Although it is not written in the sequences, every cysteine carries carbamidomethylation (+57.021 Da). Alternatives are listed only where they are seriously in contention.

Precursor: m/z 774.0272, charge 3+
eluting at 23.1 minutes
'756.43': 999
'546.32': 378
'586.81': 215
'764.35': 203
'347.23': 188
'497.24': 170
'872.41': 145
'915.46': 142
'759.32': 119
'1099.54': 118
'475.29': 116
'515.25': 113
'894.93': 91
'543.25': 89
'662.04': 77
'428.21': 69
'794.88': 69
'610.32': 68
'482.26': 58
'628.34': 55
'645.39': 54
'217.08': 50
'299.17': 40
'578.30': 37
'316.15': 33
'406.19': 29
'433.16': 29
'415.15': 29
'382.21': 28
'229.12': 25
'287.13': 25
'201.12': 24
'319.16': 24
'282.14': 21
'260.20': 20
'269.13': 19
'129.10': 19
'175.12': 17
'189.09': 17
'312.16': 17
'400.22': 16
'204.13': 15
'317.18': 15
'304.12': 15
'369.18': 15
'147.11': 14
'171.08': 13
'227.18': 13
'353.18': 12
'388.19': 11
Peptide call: TDSEVTVDMDKNILTDHSN(deam)GK - confident, 98%
Modified residues: deamidation on N19
Precursor mass error: +2.6 ppm
Share of listed intensity explained: 20%
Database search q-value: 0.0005
Protein: 3-isopropylmalate dehydratase (A6XGU6)
Location: 130-150
Order not shown by the fragments: T1-D2, T6-K11, N12-I13, T15-D16
Assigned peaks: 129.10 y_1-H2O, 147.11 y_1, 189.09 a_2, 204.13 y_2, 217.08 b_2, 304.12 b_3, 316.15 internal SEV, 319.16 y_3, 388.19 y_4-H2O, 406.19 y_4, 415.15 b_4-H2O, 433.16 b_4, 543.25 y_5, 759.32 y_7, 872.41 y_8, 894.93 y_16 2+, 1099.54 y_10

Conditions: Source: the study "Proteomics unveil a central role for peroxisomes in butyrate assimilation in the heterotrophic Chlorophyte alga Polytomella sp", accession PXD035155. Sample from Polytomella sp. SAG 198.80. Recorded for this sample: strain: SAG 198.80; material: cells; medium: HBP medium with butyrate (1 gC/L); time: exponential growth phase. Digestion protease: trypsin. Spectra were acquired on Q Exactive HF.